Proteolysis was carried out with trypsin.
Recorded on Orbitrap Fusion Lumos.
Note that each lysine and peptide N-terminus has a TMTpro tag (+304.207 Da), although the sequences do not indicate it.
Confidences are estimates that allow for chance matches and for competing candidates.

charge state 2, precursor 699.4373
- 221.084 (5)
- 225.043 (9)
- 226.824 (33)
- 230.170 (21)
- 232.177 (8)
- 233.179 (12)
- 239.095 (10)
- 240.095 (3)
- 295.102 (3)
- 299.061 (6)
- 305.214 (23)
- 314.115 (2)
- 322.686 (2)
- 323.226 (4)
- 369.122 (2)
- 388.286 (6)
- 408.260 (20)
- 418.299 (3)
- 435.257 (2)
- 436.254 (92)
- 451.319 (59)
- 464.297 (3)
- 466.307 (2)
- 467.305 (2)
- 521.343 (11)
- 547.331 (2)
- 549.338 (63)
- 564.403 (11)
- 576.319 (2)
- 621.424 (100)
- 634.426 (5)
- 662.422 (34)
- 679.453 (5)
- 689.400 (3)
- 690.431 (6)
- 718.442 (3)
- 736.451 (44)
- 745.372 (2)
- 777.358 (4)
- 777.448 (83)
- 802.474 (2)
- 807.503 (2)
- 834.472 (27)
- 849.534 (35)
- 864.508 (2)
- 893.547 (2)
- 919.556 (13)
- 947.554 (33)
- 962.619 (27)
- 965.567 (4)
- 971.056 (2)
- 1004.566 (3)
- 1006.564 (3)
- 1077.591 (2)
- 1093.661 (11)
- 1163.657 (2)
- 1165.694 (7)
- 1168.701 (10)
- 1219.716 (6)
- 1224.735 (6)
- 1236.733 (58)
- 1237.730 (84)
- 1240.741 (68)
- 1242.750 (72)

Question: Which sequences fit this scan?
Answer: MIIDGLK
Match confidence: firm, 99%

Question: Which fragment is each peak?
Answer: tag ion (305.214) | a1 (408.260) | b1 (436.254) | y1 (451.319) | a2 (521.343) | b2 (549.338) | y2 (564.403) | y3 (621.424) | a3 (634.426) | b3 (662.422) | parent-18^2+ (690.431) | y4-18 (718.442) | y4 (736.451) | b4 (777.448) | b5 (834.472) | y5 (849.534) | a6 (919.556) | b6 (947.554) | y6 (962.619)

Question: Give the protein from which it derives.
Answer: KAP NTPase domain-containing protein (Bd0194, Q6MR98), residues 509 to 515.

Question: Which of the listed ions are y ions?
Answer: y1, y2, y3, y4, y5 and y6.

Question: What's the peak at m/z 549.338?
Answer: The annotation at m/z 549.338 is b2, which stands for the first 2 residues (MI), charge 1+.

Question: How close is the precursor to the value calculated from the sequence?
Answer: Using the theoretical m/z of 699.4377, one obtains an error of -0.6 ppm.